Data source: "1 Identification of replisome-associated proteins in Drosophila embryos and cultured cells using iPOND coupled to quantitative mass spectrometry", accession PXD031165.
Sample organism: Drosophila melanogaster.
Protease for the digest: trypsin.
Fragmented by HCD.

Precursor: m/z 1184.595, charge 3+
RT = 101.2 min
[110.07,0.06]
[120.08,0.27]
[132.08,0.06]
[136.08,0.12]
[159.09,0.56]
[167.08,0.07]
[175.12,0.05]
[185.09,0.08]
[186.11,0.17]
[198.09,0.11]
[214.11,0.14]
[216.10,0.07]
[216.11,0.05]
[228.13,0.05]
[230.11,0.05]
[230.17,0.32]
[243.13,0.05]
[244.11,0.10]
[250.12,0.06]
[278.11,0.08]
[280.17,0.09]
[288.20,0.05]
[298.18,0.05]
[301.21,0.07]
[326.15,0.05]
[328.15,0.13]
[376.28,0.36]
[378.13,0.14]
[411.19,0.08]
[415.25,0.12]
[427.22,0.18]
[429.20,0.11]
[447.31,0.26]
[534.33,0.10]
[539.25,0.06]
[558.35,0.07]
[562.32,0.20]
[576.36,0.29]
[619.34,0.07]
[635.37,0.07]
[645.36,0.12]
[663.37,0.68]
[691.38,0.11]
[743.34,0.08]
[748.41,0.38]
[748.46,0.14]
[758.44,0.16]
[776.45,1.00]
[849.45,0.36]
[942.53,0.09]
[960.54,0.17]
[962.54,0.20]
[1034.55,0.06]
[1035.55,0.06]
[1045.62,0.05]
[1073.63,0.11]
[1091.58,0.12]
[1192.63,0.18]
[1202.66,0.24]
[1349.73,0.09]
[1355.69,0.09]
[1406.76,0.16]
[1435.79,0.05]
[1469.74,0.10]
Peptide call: [+229.1629]-ANFTLPSLEFGWFDDINYTELTGDEAK[+229.1629] (very strong)
PTMs: a TMT 6/10/11-plex tag on the N-terminus and a TMT 6/10/11-plex tag on K27
Molecular formula: C158[13C]8H241N33[15N]2O51
Bonds covered: 20 of 26
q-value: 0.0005
Order not shown by the fragments: P6-S7, L8-E9, W12-I16
Ions assigned: immonium F (120.08), immonium Y (136.08), immonium W (159.09), int PS-H2O (167.08), int PS (185.09), int GW-CO (216.11), int IN (228.13), whole tag (230.17), int LE (243.13), int GW (244.11), int NY-CO (250.12), int NY (278.11), y3-NH3^2 (280.17), int LPS (298.18), b1 (301.21), y1 (376.28), int FDD (378.13), b2 (415.25), int PSLE (427.22), y2 (447.31), a3 (534.33), y3-H2O (558.35), b3 (562.32), y3 (576.36), a4 (635.37), b4-H2O (645.36), b4 (663.37), y4 (691.38), y5 (748.41), a5 (748.46), b5-H2O (758.44), b5 (776.45), y6 (849.45), b7-H2O (942.53), b7 (960.54), y7 (962.54), y8 (1091.58), y9 (1192.63), b9 (1202.66), b10 (1349.73), y10 (1355.69), b11 (1406.76), y11 (1469.74)